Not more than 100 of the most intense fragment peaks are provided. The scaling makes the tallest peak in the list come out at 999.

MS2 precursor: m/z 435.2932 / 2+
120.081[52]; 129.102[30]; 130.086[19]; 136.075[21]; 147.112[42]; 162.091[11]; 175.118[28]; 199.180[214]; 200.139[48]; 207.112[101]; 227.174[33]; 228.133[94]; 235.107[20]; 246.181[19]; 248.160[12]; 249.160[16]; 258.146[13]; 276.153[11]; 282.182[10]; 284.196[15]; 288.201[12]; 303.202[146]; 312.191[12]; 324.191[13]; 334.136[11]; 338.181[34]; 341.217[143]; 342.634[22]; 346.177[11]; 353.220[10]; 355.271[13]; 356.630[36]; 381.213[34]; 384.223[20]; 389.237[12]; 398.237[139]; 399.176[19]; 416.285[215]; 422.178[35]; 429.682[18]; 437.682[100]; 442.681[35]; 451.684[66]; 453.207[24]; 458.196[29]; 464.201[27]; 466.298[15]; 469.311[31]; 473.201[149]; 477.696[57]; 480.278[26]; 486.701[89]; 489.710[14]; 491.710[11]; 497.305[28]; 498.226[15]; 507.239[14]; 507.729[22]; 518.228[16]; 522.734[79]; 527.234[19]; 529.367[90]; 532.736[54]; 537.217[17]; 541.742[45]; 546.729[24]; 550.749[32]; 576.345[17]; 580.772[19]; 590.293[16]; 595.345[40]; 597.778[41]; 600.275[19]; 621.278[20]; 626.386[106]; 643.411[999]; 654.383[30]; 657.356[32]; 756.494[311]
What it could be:
1. LLNLLGVK (99%)
Modified residues: none
Chemical formula: C41H76N10O10
Precursor mass error: -3.1 ppm
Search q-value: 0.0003
Order not fixed by the main ion series: none
Explained peaks:
129.102 y1-H2O
130.086 y1-NH3
147.112 y1
199.180 a2
200.139 int LN-CO
227.174 b2
228.133 int LN
246.181 y2
284.196 int LLG
303.202 y3
324.191 b3-NH3
341.217 b3
398.237 int NLLG
416.285 y4
529.367 y5
626.386 y6-NH3
643.411 y6
756.494 y7

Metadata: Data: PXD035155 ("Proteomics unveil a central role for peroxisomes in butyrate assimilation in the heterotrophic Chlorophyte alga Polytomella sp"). The sample material stems from Polytomella sp. SAG 198.80. Total cell proteins stacked in 12% SDS-PAGE, in-gel trypsin digestion; nanoLC-MS/MS on Ultimate 3000 RSLCnano with C18 column (80 min gradient) and Q Exactive HF; label-free MS1 quantification. The sample was digested using trypsin. Mass spectrometer: Q Exactive HF.